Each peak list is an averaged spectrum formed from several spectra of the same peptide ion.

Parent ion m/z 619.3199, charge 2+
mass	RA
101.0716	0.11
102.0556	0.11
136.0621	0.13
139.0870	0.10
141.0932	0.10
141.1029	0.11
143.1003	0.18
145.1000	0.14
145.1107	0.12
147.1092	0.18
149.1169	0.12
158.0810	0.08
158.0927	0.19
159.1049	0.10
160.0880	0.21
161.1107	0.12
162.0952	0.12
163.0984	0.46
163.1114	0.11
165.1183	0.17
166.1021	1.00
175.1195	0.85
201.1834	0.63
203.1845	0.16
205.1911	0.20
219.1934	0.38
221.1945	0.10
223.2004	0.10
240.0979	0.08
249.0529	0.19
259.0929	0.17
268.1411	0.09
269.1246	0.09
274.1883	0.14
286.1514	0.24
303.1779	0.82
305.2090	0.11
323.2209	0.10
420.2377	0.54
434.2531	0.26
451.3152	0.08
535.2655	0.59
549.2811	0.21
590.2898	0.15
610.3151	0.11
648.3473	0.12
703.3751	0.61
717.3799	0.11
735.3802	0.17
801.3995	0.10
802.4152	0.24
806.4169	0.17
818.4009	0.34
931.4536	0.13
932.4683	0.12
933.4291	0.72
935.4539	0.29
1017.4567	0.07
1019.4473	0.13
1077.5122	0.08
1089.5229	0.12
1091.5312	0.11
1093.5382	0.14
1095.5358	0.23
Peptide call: (+304.21)-DDLSAEQR - near certain
Formula: C43[13C]7H84N15[15N]O20
From protein: Lipopolysaccharide export system ATP-binding protein LptB (lptB, P0A9V1)
Location: 107-114
Taxon: Escherichia coli
Peak labels:
- Q immonium, 101.0716
- E immonium, 102.0556
- y1-NH3, 158.0927
- y1, 175.1195
- y2-NH3, 286.1514
- y2, 303.1779
- cleaved tag, 305.2090
- b1, 420.2377
- b2, 535.2655
- y5, 590.2898
- parent-H2O++, 610.3151
- b3, 648.3473
- y6, 703.3751
- b4-H2O, 717.3799
- b4, 735.3802
- b5, 806.4169
- y7, 818.4009
- b6, 935.4539

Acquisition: This sample is of Escherichia coli origin. MS/MS fragmentation: HCD.